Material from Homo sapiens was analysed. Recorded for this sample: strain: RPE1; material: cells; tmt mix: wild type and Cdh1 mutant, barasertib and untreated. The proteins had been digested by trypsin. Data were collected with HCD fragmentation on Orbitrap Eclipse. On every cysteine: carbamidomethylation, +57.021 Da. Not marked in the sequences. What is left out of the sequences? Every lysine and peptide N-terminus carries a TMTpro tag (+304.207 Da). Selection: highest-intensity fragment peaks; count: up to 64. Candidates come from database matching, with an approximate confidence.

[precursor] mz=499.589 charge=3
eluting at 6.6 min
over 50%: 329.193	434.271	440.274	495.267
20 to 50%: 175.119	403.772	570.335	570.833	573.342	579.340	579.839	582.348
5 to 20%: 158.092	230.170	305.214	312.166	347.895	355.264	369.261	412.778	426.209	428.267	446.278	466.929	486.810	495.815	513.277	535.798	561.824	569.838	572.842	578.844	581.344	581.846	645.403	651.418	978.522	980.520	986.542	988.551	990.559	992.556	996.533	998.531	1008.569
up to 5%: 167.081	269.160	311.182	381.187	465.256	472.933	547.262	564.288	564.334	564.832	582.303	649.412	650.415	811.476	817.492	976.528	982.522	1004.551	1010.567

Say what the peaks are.
175.119 y1 +R, 329.193 y3 +PG, 369.261 b1++ +K, 158.092 y1-NH3, 311.182 y3-H2O, 312.166 y3-NH3, 495.267 y5-H3PO4, 403.772 b2-H3PO4++, 535.798 b4-H3PO4++, 466.929 precursor-H3PO4+++, 305.214 cleaved tag

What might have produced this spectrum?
{"KS[+79.9663]PS[+79.9663]PGR": "98%"}

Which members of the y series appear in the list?
y1 and y3.

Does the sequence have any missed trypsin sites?
missed=1; after K1.